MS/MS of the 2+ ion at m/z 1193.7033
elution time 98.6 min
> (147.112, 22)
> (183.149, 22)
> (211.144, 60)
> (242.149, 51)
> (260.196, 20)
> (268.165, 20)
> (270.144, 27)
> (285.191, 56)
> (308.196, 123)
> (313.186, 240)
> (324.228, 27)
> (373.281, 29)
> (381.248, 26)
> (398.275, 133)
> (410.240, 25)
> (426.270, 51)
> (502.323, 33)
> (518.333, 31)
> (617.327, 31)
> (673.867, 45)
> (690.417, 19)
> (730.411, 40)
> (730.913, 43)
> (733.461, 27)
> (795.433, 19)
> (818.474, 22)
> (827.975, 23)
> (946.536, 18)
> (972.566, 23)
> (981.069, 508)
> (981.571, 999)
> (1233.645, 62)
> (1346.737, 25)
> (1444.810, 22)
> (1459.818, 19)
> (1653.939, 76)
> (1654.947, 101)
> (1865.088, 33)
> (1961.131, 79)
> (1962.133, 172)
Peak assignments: y1+ = 147.112; int. ALG = 242.149; y2+ = 260.196; int. GIP = 268.165; a4+ = 285.191; int. IPP = 308.196; b4+ = 313.186; int. LPL = 324.228; y3+ = 373.281; int. LGIP = 381.248; a5+ = 398.275; b5+ = 426.270; y4+ = 502.323; int. PPLPL = 518.333; b8+ = 733.461; y15-H2O++ = 818.474; y18++ = 981.069; y18++ M+1 = 981.571; y15+ = 1653.939; y15+ M+1 = 1654.947; y18+ = 1961.131; y18+ M+1 = 1962.133
Likeliest peptide: AALGIPPLPLTAQQTADLIELIK
Certainty: 90%
Share of listed intensity explained: 84%
Bond coverage: 7 of 22
Order taken from the database: A1-G4, P6-L8, P9-I19

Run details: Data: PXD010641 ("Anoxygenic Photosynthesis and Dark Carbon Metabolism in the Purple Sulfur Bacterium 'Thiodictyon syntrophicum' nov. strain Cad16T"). The sample under study is from Candidatus Thiodictyon syntrophicum str. Cad16. Proteins were cut into peptides with trypsin. Spectra from Q Exactive, fragmentation method HCD.